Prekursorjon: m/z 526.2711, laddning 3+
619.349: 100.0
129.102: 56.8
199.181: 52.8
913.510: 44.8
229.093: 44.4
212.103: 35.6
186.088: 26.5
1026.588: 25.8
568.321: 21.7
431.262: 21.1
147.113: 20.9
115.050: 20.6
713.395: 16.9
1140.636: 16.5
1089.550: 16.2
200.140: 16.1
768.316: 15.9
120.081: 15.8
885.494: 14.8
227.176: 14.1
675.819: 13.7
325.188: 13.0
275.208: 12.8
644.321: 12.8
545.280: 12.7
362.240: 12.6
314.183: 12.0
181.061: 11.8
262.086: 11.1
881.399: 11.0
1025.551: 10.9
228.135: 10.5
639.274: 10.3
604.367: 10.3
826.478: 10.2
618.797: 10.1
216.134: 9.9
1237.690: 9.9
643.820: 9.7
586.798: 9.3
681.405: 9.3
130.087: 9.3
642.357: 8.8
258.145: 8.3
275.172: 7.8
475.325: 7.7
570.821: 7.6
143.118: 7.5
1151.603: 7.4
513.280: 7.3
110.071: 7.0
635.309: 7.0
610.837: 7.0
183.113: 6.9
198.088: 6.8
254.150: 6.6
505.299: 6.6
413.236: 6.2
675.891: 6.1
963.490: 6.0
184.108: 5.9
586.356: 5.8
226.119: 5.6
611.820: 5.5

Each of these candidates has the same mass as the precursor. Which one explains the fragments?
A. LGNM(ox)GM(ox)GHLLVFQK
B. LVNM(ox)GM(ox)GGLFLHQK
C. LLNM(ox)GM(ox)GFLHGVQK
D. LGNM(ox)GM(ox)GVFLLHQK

C, LLNM(ox)GM(ox)GFLHGVQK.

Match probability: 99%
Fragment ions:
147.113	y1
275.172	y2
431.262	y4
216.134	y4(2+)
568.321	y5
681.405	y6
885.494	y8
1089.550	y10
618.797	y11(2+)
675.819	y12(2+)
227.176	b2
545.280	b5
129.102	y1-18
130.087	y1-17
258.145	y2-17
1025.551	y10-64
586.798	y11-64(2+)
643.820	y12-64(2+)
199.181	a2
262.086	internal-GM(ox)G
110.071	immonium H
120.081	immonium F
644.321	y12-64(2+) M+1